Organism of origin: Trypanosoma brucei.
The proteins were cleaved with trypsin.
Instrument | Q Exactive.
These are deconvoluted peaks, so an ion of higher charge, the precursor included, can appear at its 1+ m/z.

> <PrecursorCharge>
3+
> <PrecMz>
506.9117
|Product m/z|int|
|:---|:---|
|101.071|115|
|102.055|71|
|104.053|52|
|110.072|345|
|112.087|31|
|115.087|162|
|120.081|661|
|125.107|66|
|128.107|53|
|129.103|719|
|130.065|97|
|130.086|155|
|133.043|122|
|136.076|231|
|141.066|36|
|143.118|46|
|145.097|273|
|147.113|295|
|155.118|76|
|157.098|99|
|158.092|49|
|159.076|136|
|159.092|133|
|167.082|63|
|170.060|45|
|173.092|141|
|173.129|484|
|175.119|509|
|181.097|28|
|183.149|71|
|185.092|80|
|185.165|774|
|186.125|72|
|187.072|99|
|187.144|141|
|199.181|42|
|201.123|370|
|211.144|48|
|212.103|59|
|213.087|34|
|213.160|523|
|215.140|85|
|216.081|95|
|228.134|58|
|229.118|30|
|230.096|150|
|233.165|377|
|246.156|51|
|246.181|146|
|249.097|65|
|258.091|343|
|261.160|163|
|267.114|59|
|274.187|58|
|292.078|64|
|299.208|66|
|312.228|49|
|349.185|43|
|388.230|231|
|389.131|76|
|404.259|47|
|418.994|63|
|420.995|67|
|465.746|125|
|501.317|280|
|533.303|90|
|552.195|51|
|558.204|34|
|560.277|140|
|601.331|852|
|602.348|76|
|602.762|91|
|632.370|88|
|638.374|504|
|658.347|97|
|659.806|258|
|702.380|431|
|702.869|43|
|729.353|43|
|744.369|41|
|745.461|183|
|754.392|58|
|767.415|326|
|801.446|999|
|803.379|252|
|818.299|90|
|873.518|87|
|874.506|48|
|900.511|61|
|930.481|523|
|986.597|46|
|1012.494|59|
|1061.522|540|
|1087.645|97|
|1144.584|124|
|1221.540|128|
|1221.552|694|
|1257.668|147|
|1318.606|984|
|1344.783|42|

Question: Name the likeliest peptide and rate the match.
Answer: LSPC[Carbamidomethyl]MYEHLNVR [99%]

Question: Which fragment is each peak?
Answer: {"102.06": "Imm-E", "104.05": "Imm-M", "110.07": "Imm-H", "112.09": "Imm-R-NH3", "133.04": "Imm-C(cam)", "136.08": "Imm-Y", "158.09": "y1-NH3", "173.13": "a2", "175.12": "y1", "201.12": "b2", "274.19": "y2", "388.23": "y3", "389.13": "int. PC[Carbamidomethyl]M", "465.75": "y7++", "501.32": "y4", "552.20": "int. PC[Carbamidomethyl]MY", "602.76": "y9-NH3++", "638.37": "y5", "659.81": "y10++", "767.42": "y6", "818.30": "int. PC[Carbamidomethyl]MYEH", "930.48": "y7", "1061.52": "y8", "1221.55": "y9", "1318.61": "y10"}

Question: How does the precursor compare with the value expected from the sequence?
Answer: Expected m/z 506.9112; deviation +0.9 ppm.

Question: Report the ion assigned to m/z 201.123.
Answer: At m/z 201.123 the ion is b2, which denotes the first 2 residues (LS), charge 1+.

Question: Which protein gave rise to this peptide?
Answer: Methyltransferase domain-containing protein (Tb07.21H15.580, Q57XQ9), residues 56 to 67.

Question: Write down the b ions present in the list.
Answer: b2.